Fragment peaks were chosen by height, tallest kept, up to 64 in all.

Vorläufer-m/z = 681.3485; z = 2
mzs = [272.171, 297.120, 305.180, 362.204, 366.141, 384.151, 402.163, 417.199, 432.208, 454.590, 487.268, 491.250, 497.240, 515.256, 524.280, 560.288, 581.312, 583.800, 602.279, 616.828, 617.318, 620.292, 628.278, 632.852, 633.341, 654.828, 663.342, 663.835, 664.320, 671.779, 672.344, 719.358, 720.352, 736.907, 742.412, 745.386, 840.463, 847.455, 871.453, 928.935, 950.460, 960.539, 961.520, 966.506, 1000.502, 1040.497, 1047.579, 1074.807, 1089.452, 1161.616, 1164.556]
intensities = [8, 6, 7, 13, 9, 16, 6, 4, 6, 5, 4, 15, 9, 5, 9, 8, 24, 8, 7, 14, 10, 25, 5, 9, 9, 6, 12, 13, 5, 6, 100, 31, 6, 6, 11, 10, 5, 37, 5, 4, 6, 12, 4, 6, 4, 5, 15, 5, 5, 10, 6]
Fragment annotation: 305.180 -> y3, 362.204 -> y4, 491.250 -> y5, 620.292 -> y6, 719.358 -> y7, 847.455 -> y8, 960.539 -> y9, 1047.579 -> y10, 1161.616 -> y11, 581.312 -> y11(2+), 616.828 -> y12(2+), 402.163 -> b4, 515.256 -> b5, 742.412 -> b7, 871.453 -> b8, 1000.502 -> b9, 602.279 -> y6-18, 297.120 -> b3-18, 384.151 -> b4-18, 497.240 -> b5-18, 1040.497 -> b10-17, 672.344 -> precursor-18(2+)
Top hit: EANSLKVEEGTGK
Posterior probability: 0.99
Molecular formula: C56H96N16O23; Precursor mass error: -0.7 ppm; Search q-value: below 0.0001; From protein: DUF1521 domain-containing protein (BHS09_11795, A0AAE6FYN2); Position in protein: 95-107; Organism: Myxococcus xanthus; Order not fixed by the main ion series: T11-K13

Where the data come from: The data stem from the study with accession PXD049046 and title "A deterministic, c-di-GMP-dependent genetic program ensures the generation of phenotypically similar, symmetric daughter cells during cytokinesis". Organism of origin: Myxococcus xanthus. Sample conditions: material: cells; treatment: biotin 100 µM and cephalexin 35 µg/ml; time: 4 h; medium: 1% CTT liquid medium; extract: streptavidin enrichment of biotinylated proteins, on-bead tryptic digest. Peptides were produced with trypsin as the protease. Fragmentation: HCD; instrument: Orbitrap Exploris 480.